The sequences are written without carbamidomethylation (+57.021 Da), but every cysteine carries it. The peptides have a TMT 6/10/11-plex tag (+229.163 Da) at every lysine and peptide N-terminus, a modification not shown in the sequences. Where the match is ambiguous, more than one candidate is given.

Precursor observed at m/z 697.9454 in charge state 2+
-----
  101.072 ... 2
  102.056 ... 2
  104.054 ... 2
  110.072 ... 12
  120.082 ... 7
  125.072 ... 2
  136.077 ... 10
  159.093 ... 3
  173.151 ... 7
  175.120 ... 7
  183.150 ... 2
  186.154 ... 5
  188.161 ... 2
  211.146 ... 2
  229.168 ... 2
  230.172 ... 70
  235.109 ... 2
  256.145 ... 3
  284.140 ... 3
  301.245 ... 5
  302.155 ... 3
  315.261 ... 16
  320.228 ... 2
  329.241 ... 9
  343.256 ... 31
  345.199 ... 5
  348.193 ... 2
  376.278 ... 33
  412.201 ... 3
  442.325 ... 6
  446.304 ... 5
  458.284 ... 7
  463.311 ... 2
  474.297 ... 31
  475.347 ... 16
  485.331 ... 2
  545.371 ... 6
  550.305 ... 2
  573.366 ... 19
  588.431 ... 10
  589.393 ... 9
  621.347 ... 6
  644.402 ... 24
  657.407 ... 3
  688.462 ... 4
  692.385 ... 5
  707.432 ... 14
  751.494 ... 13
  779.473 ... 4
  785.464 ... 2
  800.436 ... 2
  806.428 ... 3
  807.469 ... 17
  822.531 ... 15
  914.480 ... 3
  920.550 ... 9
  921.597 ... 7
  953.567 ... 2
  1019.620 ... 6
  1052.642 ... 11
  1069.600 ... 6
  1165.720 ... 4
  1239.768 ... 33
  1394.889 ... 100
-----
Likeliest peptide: LMVAYLVK [secure, 99%]
Mods: only the fixed ones | Elemental formula: C61[13C]8H117N11[15N]2O14S | Precursor error: -0.7 ppm | Intensity explained: 70% | Bonds covered: 7 of 7 | Species: Cupriavidus necator | Observed mass: 1393.876 Da | Stretches of unproven order: none
Fragment assignments:
| m/z | ion |
|---|---|
| 104.054 | immonium M |
| 136.077 | immonium Y |
| 230.172 | intact tag |
| 235.109 | AY internal |
| 302.155 | MVA internal |
| 315.261 | a1 |
| 343.256 | b1 |
| 348.193 | AYL internal |
| 376.278 | y1 |
| 446.304 | a2 |
| 474.297 | b2 |
| 475.347 | y2 |
| 545.371 | a3 |
| 573.366 | b3 |
| 588.431 | y3 |
| 644.402 | b4 |
| 751.494 | y4 |
| 779.473 | a5 |
| 807.469 | b5 |
| 822.531 | y5 |
| 920.550 | b6 |
| 921.597 | y6 |
| 1019.620 | b7 |
| 1052.642 | y7 |
| 1394.889 | prec |

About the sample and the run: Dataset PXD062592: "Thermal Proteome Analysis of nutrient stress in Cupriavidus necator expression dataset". Source organism: Cupriavidus necator H16. Experimental condition: strain: H16; material: cells. Digestion protease: trypsin. Note that the instrument was Q Exactive. Charge deconvolution was applied to those fragments whose charge was readable.